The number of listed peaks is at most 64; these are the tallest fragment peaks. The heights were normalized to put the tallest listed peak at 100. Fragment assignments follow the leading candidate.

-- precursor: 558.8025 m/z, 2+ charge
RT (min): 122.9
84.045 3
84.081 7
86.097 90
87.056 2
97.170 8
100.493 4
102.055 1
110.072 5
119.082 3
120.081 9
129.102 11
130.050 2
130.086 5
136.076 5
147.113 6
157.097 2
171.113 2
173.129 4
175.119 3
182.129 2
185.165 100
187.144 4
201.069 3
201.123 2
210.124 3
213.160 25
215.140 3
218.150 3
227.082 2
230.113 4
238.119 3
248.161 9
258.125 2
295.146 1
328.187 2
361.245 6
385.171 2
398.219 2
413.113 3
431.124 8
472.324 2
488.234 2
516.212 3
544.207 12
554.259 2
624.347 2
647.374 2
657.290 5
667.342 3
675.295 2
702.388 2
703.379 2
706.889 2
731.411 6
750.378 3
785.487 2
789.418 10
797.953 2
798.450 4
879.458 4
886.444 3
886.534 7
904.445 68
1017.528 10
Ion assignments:
* 84.081 = immonium K-NH3
* 86.097 = immonium L/I
* 129.102 = y1-H2O
* 130.086 = y1-NH3
* 147.113 = y1
* 185.165 = a2
* 187.144 = IT-CO internal
* 213.160 = b2
* 215.140 = IT internal
* 248.161 = y2
* 328.187 = b3
* 361.245 = y3
* 413.113 = DSC[+125.0477]-H2O internal
* 431.124 = DSC[+125.0477] internal
* 544.207 = IDSC[+125.0477] internal
* 702.388 = y5
* 789.418 = y6
* 904.445 = y7
* 1017.528 = y8
Shortlist:
1) VIDSC[+125.0477]LITK (prob. 99%)
Mods: N-ethylmaleimide on C5 | Molecular formula: C49H85N11O16S | Theoretical neutral mass: 1115.5896 Da | Precursor error: +0.7 ppm | Matched intensity: 74% | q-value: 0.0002 | Protein: Tubulin-specific chaperone D (Tbcd, Q9VQ78) | Taxon: Drosophila melanogaster | Observed mass: 1115.590 Da

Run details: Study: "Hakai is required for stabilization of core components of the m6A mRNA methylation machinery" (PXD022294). This sample is of Drosophila melanogaster origin. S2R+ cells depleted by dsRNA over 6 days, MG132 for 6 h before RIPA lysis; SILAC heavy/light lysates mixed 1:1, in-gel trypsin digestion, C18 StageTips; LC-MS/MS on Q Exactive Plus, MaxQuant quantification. Conditions of this sample: strain: S2R+; material: cells; genotype: control knockdown (lacZ dsRNA). Cleaved with trypsin. How were the spectra acquired? On Q Exactive Plus, using HCD.